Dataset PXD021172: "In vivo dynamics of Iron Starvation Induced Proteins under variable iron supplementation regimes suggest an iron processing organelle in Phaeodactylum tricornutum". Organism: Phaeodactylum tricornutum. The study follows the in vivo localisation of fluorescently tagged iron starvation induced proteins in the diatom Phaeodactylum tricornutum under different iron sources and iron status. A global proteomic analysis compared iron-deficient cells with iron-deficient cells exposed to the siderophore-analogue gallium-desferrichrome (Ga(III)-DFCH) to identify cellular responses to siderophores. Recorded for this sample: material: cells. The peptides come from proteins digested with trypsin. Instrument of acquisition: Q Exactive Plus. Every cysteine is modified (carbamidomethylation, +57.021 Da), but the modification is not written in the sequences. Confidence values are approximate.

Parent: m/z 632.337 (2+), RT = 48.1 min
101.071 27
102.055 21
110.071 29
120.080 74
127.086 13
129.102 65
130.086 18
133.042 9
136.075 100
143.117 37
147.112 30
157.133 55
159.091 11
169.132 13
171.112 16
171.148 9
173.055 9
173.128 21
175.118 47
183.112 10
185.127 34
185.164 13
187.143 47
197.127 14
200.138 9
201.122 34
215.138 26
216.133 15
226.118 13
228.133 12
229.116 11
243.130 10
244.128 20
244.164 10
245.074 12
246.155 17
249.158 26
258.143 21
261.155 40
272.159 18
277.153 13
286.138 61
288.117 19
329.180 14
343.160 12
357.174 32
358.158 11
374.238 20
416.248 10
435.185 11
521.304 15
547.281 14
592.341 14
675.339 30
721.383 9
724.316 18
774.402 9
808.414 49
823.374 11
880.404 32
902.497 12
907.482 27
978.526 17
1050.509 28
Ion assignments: 147.112 = y1 +K, 261.155 = y2 +N, 374.238 = y3 +L, 521.304 = y4 +F, 592.341 = y5 +A, 721.383 = y6 +E, 808.414 = y7 +S, 907.482 = y8 +V, 978.526 = y9 +A, 173.055 = b2 +GD, 286.138 = b3 +I, 357.174 = b4 +A, 129.102 = y1-H2O, 130.086 = y1-NH3, 244.128 = y2-NH3, 258.143 = a3, 329.180 = a4, 288.117 = int SEA, 435.185 = int SEAF, 102.055 = E immonium, 120.080 = F immonium
Top hit: GDIAVSEAFLNK 90%
Chemical formula: C56H90N14O19 | Theoretical neutral mass: 1262.6507 Da | Share of listed intensity explained: 39% | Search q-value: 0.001